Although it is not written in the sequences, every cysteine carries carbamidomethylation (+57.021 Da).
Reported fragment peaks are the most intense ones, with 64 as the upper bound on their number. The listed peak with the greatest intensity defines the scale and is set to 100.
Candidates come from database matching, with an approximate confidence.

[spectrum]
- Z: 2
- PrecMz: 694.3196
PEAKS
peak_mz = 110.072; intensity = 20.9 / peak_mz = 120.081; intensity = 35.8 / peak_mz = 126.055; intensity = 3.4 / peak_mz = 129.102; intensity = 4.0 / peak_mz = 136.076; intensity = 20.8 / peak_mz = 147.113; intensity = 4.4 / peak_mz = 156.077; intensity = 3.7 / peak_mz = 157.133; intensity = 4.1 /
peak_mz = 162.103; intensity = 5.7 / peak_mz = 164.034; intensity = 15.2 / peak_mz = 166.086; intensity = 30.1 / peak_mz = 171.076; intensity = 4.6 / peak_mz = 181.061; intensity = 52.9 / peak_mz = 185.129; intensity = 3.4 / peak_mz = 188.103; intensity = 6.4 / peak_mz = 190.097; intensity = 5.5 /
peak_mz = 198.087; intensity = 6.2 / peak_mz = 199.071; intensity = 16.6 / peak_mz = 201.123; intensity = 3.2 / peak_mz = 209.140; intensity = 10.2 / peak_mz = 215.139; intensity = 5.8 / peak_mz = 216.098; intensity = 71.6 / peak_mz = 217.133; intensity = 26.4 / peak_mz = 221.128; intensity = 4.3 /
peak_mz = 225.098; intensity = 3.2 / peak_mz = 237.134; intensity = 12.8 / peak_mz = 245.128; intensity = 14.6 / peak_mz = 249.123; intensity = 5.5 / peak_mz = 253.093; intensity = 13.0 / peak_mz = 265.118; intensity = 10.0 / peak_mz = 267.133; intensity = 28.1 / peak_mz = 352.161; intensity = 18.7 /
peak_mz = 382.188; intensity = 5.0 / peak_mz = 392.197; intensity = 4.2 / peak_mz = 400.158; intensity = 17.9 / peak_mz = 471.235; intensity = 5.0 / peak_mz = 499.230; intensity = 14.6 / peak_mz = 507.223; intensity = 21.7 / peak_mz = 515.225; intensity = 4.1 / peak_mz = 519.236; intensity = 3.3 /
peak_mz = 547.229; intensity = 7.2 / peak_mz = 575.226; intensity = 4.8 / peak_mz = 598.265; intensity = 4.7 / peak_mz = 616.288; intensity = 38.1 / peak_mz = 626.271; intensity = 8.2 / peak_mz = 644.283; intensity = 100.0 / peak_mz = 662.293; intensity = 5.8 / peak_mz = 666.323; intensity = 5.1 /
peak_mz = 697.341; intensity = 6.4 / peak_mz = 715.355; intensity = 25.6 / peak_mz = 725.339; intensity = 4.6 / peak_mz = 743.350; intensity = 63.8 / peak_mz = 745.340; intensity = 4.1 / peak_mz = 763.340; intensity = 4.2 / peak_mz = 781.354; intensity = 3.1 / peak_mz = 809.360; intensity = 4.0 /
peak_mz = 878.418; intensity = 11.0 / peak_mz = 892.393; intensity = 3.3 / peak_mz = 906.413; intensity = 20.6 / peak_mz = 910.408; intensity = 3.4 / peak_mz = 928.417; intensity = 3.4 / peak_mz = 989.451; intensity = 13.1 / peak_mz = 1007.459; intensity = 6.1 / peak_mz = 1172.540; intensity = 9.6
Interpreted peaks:
* 166.09 = y1 +F
* 267.13 = y2 +T
* 666.32 = y5 +HVY
* 781.35 = y6 +D
* 928.42 = y7 +F
* 1172.54 = y9 +PF
* 216.10 = b2 +SQ
* 249.12 = y2-H2O
* 763.34 = y6-H2O
* 910.41 = y7-H2O
* 198.09 = b2-H2O
* 199.07 = b2-NH3
* 188.10 = a2
* 352.16 = int(DHV)
* 392.20 = int(PFF)
* 400.16 = int(FDH)
* 499.23 = int(FDHV)
* 507.22 = int(PFFD)
* 515.23 = int(DHVY)
* 547.23 = int(FFDH)
* 644.28 = int(PFFDH)
* 743.35 = int(PFFDHV)
* 110.07 = imm. H
* 120.08 = imm. F
* 136.08 = imm. Y
Best hit: SQPFFDHVYTF
Estimated confidence: 99%
Also possible: none in contention
PTMs: none
Formula: C68H86N14O18
Precursor error: +0.1 ppm
Cleavages seen: 6 of 10
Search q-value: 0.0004
Termini: one end was not made by the enzyme
Residues whose order the peaks leave open: S1-Q2, P3-F4, H7-Y9

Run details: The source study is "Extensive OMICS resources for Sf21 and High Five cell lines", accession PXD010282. The study covers Spodoptera frugiperda and Trichoplusia ni. Recorded for this sample: strain: Sf21; material: cells; extract: tryptic peptides, high pH reversed-phase prefractionated; method: MaxQuant Andromeda peak list, HCD FTMS. The proteins were cleaved with trypsin. Note that fragments of known charge are reported as if singly charged.